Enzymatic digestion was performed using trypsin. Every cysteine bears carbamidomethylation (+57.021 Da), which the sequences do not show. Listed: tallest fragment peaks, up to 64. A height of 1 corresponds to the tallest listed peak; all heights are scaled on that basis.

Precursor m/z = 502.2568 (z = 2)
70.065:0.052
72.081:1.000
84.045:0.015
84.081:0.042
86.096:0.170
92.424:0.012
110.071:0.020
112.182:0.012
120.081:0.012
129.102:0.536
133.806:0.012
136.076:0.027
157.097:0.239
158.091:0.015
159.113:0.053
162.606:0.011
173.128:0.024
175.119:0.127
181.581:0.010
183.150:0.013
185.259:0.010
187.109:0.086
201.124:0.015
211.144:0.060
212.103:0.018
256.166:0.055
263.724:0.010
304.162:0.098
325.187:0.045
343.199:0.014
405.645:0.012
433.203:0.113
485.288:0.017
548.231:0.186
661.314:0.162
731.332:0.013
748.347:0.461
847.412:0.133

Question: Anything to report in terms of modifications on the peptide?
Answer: No, there is none to report.

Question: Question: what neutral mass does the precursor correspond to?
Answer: Computed: 1002.499 Da. Method: (m/z − 1.00728) × 2.

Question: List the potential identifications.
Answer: GVVSIDEER
Estimated probability: 99%

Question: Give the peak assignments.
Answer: immonium V 72.081, a(2) 129.102, y(6) 748.347, b(2) 157.097, y(4) 548.231, immonium L/I 86.096, y(5) 661.314, y(7) 847.412, y(1) 175.119, y(3) 433.203, y(2) 304.162, internal-VS 187.109, b(3) 256.166, internal-VS-28 159.113, b(4)-18 325.187, internal-SI-28 173.128, internal-SI 201.124, immonium E-18 84.045, y(1)-17 158.091, b(4) 343.199

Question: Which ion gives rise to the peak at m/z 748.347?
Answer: At m/z 748.347: y(6), corresponding to the last 6 residues (SIDEER), charge 1+.

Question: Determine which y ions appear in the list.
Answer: y1, y2, y3, y4, y5, y6 and y7.